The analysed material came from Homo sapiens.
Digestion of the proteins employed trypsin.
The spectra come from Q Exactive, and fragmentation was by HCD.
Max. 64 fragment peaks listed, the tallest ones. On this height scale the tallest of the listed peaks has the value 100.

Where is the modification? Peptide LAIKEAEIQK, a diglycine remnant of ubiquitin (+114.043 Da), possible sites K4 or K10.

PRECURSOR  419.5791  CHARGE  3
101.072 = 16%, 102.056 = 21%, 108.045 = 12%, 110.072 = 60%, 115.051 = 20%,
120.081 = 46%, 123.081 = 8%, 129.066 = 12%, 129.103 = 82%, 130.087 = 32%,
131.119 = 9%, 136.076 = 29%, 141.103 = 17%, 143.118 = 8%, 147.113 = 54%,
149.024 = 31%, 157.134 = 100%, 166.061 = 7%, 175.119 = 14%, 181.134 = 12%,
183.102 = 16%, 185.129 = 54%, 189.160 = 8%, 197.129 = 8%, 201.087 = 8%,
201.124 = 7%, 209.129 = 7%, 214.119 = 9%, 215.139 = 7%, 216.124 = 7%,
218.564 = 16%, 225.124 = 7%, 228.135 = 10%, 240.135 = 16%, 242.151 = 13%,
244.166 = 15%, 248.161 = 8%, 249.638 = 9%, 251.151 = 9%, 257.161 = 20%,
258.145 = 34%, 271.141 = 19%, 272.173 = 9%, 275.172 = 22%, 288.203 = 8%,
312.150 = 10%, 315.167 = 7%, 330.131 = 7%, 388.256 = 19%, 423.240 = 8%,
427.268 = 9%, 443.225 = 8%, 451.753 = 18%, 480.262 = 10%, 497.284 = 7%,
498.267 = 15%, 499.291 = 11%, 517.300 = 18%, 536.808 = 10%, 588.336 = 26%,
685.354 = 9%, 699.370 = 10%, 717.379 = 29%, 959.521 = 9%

Localization to K4 is in line with y1 at 147.113, y5 at 588.336 and y6 at 717.379; localization to K10 is not. The modification sits at K4, so the peptide is LAIK[GG]EAEIQK.

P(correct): 99%
Peak annotations:
* 147.113 = y1
* 275.172 = y2
* 388.256 = y3
* 517.300 = y4
* 588.336 = y5
* 717.379 = y6
* 959.521 = y7
* 480.262 = y7(2+)
* 536.808 = y8(2+)
* 185.129 = b2
* 129.103 = y1-18
* 130.087 = y1-17
* 257.161 = y2-18
* 258.145 = y2-17
* 499.291 = y4-18
* 699.370 = y6-18
* 157.134 = a2
* 330.131 = int(EAE)
* 427.268 = int(AIK[GG])
* 443.225 = int(K[GG]EA)
* 101.072 = Q immonium
* 102.056 = E immonium